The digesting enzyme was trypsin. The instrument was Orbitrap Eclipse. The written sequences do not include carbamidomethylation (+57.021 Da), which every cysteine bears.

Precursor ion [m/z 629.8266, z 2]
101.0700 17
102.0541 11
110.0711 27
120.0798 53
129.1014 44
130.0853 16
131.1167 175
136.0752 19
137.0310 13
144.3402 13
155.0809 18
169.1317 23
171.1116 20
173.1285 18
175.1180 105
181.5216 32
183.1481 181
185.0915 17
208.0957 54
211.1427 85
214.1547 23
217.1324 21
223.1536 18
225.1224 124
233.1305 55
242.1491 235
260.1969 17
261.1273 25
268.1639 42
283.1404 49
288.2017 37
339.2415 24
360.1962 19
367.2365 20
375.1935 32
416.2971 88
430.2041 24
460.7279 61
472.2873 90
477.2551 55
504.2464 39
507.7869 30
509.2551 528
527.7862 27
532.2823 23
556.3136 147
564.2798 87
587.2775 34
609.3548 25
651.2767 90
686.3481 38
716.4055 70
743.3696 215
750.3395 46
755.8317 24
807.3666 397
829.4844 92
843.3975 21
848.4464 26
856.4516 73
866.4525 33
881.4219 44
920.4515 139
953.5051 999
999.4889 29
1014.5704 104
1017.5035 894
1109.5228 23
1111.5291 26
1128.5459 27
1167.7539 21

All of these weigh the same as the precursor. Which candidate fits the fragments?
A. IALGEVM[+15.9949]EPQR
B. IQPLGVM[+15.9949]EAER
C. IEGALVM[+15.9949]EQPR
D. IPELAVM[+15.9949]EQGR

It's B: IQPLGVM[+15.9949]EAER. Matched b and y ion counts: 1 for A, 11 for B, 1 for C and 3 for D.

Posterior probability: 99%
Peak identities:
* 175.1180 = y1
* 375.1935 = y3
* 504.2464 = y4
* 651.2767 = y5
* 750.3395 = y6
* 807.3666 = y7
* 920.4515 = y8
* 460.7279 = y8++
* 1017.5035 = y9
* 509.2551 = y9++
* 242.1491 = b2
* 587.2775 = y5-CH4SO
* 686.3481 = y6-CH4SO
* 743.3696 = y7-CH4SO
* 856.4516 = y8-CH4SO
* 953.5051 = y9-CH4SO
* 999.4889 = y9-H2O
* 477.2551 = y9-CH4SO++
* 1128.5459 = y10-NH3
* 564.2798 = y10-H2O++
* 225.1224 = b2-NH3
* 866.4525 = b8-H2O
* 214.1547 = a2
* 171.1116 = internal LG
* 183.1481 = internal PL-CO
* 211.1427 = internal PL
* 268.1639 = internal PLG
* 367.2365 = internal PLGV
* 101.0700 = Q immonium
* 102.0541 = E immonium